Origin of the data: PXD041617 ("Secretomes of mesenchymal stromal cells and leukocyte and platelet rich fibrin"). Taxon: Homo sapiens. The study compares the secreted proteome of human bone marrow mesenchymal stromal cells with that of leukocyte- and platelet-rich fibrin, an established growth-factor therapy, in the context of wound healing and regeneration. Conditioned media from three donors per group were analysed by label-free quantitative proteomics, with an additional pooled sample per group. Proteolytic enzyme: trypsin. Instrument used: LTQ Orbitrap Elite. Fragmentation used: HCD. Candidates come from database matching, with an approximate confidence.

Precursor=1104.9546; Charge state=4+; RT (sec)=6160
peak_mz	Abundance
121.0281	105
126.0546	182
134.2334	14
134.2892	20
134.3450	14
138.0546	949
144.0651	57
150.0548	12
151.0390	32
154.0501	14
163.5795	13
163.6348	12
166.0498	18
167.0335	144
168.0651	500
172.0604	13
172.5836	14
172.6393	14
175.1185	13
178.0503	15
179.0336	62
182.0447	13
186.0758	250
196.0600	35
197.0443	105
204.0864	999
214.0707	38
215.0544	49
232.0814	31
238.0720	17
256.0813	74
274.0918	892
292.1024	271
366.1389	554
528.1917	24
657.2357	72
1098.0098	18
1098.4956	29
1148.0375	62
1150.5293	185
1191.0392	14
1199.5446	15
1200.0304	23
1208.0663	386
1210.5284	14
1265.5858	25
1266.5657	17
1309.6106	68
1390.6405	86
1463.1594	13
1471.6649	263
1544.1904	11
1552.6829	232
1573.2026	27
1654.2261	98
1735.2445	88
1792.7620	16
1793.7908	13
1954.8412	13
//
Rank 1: no confident match